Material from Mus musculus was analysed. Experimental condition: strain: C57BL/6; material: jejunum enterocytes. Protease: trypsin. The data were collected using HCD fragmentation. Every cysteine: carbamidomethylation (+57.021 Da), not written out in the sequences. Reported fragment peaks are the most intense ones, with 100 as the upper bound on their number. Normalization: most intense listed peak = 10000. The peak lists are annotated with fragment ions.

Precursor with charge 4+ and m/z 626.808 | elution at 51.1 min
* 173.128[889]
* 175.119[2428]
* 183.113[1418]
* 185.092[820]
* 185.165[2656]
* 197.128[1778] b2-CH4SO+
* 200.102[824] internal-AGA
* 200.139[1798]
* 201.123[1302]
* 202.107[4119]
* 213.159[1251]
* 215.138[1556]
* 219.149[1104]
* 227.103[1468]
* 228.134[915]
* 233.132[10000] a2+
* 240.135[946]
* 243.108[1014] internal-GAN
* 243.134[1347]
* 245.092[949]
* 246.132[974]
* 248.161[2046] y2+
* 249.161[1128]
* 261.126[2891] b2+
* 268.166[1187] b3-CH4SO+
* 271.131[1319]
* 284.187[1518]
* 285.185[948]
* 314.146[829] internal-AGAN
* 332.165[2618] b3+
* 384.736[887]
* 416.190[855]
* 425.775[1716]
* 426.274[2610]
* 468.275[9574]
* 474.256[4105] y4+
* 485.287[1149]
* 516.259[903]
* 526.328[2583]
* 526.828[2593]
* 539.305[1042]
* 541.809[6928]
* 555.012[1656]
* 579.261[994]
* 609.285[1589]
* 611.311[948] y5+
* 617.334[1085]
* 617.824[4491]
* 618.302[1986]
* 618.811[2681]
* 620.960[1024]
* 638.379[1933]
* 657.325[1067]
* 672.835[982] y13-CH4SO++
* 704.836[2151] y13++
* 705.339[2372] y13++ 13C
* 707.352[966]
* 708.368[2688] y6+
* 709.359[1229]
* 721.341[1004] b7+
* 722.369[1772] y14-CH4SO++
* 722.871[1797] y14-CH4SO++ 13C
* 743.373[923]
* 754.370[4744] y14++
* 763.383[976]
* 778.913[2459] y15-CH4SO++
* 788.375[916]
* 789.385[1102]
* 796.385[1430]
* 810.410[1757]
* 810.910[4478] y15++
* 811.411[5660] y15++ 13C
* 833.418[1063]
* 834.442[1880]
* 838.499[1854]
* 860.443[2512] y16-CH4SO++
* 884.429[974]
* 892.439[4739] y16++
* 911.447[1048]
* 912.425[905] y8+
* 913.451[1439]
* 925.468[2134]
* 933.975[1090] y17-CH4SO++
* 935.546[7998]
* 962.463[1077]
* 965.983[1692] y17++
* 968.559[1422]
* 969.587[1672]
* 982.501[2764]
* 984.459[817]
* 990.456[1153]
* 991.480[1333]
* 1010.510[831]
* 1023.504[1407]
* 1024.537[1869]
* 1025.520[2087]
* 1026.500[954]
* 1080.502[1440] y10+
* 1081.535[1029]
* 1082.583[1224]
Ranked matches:
* M[Oxidation]IAGANFYIVGRDPAGM[Oxidation]PHPETK (secure, 99%)
Modifications: oxidation on M1 and oxidation on M17
Theoretical neutral mass: 2503.1988 Da
Measured neutral mass: 2503.203 Da